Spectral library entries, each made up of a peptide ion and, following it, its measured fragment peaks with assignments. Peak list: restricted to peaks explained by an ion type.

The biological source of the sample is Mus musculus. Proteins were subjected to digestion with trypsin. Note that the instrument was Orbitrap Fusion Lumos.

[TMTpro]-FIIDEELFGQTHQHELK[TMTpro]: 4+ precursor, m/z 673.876
101.0716=62 imm Q
102.0554=474 imm E
110.0719=258 imm H
120.0811=444 imm F
217.0827=95 DE-CO internal
229.1201=95 ID internal
239.1168=73 TH internal
241.0840=51 EE-H2O internal
245.0780=274 DE internal
259.0940=47 EE internal
266.1273=64 HQ internal
305.2169=127 cleaved tag
374.1224=74 DEE internal
415.7562=46 y4 2+
424.2910=92 a1
451.3248=305 y1
452.2827=776 b1
470.7792=53 y5-H2O 2+
471.2774=58 y5-NH3 2+
537.3740=77 a2
548.3169=119 y6 2+
564.4093=284 y2
565.3688=999 b2
598.8397=59 y7 2+
678.4542=380 b3
682.8755=41 y9-NH3 2+
691.3831=247 y9 2+
693.4520=215 y3
764.9213=181 y10 2+
793.4825=624 b4
821.4667=50 y11 2+
830.5139=311 y4
922.5246=324 b5
941.5319=81 y5-NH3
958.5720=92 y5
1023.5787=49 a6
1051.5693=309 b6
Assignment confidence: almost certain, 99%

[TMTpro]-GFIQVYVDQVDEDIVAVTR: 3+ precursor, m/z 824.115
101.0720=195 imm Q
102.0560=61 imm E
120.0818=171 imm F
136.0761=658 imm Y
175.1207=170 y1
244.0937=112 DQ internal
276.1720=92 y2
362.2374=88 b1
375.2385=79 y3
446.2728=110 y4
481.3081=75 a2
509.3058=639 b2
545.3510=87 y5
594.3965=89 a3
622.3890=452 b3
658.4284=136 y6
722.4551=89 a4
750.4483=999 b4
849.5220=477 b5
902.4972=117 y8
1012.5883=108 b6
1017.5259=318 y9
1116.5934=146 y10
1244.6633=112 y11
1359.6753=88 y12
Assignment confidence: almost certain, 99%

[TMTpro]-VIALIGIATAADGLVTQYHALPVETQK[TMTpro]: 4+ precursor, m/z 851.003
110.0721=74 imm H
136.0764=103 imm Y
143.1193=119 IG-CO internal
145.0984=43 AT-CO internal
171.1141=77 IG internal
173.0937=79 AT internal
230.1144=74 TQ internal
284.1986=39 LIG internal
286.1405=59 DGL internal
305.2172=95 cleaved tag
404.2852=154 b1
451.3233=454 y1
517.3705=186 b2
562.3537=49 y2-NH3
579.3852=93 y2
588.4086=698 b3
701.4915=999 b4
809.4667=133 y4
814.5779=262 b5
871.5998=961 b6
987.5873=57 y6-H2O
1005.5941=632 y6
1118.6681=89 y7
1173.6544=59 y19 2+
1189.7205=82 y8
1326.7841=101 y9
Assignment confidence: almost certain, 99%